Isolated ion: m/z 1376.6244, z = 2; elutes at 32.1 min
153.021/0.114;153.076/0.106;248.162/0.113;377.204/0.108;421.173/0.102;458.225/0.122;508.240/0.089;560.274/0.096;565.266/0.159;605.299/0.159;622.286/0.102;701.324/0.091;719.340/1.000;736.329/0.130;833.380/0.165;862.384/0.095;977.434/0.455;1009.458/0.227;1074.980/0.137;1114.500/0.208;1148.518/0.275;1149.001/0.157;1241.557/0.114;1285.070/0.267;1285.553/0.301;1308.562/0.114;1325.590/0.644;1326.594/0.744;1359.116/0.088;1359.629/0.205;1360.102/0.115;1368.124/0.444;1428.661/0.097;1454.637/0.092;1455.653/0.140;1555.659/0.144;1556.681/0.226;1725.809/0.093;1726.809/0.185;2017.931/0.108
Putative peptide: LASGEFMGSFGLTEPNHGSNPGGMETK (99%)
Calculated mass: 2751.2269 Da | Mass error: +2.7 ppm | Bond coverage: 16 of 26 | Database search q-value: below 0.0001 | Source protein: Glutaryl-CoA dehydrogenase (Celly_1694, F0RAW2) | Position in protein: 127-153 | Organism: Cellulophaga lytica | Observed mass: 2751.234 Da | Order not shown by the fragments: L1-E5, G8-F10, G11-L12, P15-N16, G18-S19, T26-K27
What each peak is: 248.162: y2; 377.204: y3; 421.173: SGEF internal; 458.225: b5; 508.240: y4; 565.266: y5; 605.299: b6; 622.286: y6; 701.324: y7-H2O; 719.340: y7; 736.329: b7; 833.380: y8; 862.384: b9-H2O; 977.434: y10; 1009.458: b10-H2O; 1114.500: y11; 1308.562: y13-NH3; 1325.590: y13; 1326.594: y13 M+1; 1368.124: p-NH3^2; 1454.637: y14; 1455.653: y14 M+1; 1555.659: y15; 1725.809: y17; 1726.809: y17 M+1

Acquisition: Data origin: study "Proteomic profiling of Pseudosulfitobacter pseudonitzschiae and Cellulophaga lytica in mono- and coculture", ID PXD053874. The study covers Cellulophaga lytica and Pseudosulfitobacter pseudonitzschiae. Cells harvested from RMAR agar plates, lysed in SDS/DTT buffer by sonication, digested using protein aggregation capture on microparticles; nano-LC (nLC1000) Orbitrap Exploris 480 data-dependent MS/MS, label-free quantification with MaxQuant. Experimental condition: material: cells from agar colonies; medium: RMAR agar (1.2% agar). Enzyme used for proteolysis: trypsin. Instrument: Orbitrap Exploris 480; fragmentation: HCD.